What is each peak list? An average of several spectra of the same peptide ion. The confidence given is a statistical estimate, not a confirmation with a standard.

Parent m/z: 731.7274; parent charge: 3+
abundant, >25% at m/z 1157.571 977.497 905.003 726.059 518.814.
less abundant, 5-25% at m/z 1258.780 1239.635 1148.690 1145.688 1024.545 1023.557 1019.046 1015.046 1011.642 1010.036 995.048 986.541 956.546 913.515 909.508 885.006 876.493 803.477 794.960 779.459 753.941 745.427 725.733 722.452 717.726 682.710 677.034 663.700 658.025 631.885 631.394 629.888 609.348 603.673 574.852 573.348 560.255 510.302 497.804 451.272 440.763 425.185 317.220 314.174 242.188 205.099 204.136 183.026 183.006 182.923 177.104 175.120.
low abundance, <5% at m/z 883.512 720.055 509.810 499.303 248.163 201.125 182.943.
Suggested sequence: FGYGYVNLKDRPRQPVQR
Est. probability: 0.99
Modified residues: none
Molecular formula: C99H153N31O26
Share of listed intensity explained: 61%
Bond coverage: 10 of 17
Protein match: NADH-quinone oxidoreductase subunit G (nuoG, P33602)
Position in protein: 268-285
Protein's organism: Escherichia coli
Residues the ladder does not order: N7-D10, P12-Q14, P15-Q17
Peak assignments:
| m/z | ion |
|---|---|
| 175.120 | y1 |
| 499.303 | y4 |
| 440.763 | y7++ |
| 518.814 | y8++ |
| 753.941 | y12++ |
| 803.477 | y13++ |
| 885.006 | y14++ |
| 913.515 | y15++ |
| 609.348 | y15+++ |
| 995.048 | y16++ |
| 663.700 | y16+++ |
| 1023.557 | y17++ |
| 682.710 | y17+++ |
| 205.099 | b2 |
| 425.185 | b4 |
| 1157.571 | b10 |
| 1010.036 | b17++ |
| 510.302 | y8-NH3++ |
| 745.427 | y12-NH3++ |
| 794.960 | y13-NH3++ |
| 876.493 | y14-NH3++ |
| 905.003 | y15-NH3++ |
| 986.541 | y16-NH3++ |
| 1015.046 | y17-NH3++ |
| 177.104 | a2 |
| 725.733 | p-H2O+++ |
| 726.059 | p-NH3+++ |
| 242.188 | internal LK |

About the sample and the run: Biological source: Escherichia coli. Which fragmentation method? HCD.